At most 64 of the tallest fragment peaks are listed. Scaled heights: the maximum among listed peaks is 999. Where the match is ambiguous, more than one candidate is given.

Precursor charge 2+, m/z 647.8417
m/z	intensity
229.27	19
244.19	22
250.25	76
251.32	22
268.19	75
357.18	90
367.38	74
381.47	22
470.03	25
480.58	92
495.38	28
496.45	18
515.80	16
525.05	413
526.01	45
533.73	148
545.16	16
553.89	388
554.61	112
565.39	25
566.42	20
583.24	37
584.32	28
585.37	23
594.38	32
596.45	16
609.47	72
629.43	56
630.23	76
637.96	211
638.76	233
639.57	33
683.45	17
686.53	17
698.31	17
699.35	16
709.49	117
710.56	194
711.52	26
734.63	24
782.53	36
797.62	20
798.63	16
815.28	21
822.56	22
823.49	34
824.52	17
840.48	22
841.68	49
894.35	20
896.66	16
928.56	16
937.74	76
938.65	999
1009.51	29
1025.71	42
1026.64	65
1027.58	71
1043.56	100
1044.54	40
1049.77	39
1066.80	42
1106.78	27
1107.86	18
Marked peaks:
250.25 y2-H2O
268.19 y2
357.18 b3
367.38 y3
470.03 y8²⁺
480.58 y4
525.05 y9-H2O²⁺
533.73 y9²⁺
609.47 y5
638.76 precursor-H2O²⁺
710.56 y6
711.52 y6 iso1
797.62 b7-H2O
823.49 y7-H2O
841.68 y7
928.56 b8
938.65 y8
1009.51 b9-H2O
1027.58 b9
1049.77 y9-NH3
1066.80 y9
Best match: LDQPMTEIVSR(+6.02)
Est. probability: 99%
Alternative assignments: n/a
Chemical formula: C48[13C]6H93N15O19S
Precursor error: -0.4 ppm
Intensity explained: 58%
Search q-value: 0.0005
Protein's organism: Mus musculus
Measured neutral mass: 1293.669 Da
Residues whose order the peaks leave open: L1-D2, S10-R11

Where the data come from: The sample originates from Mus musculus. Conditions of this sample: strain: TtT/GF; material: cultured cells; silac mix: vehicle (light) and TGFβ (heavy); fraction: fraction 2. The digestion used trypsin. Source instrument: LTQ Orbitrap. Low-resolution MS/MS; allow 0.5 m/z on fragment masses.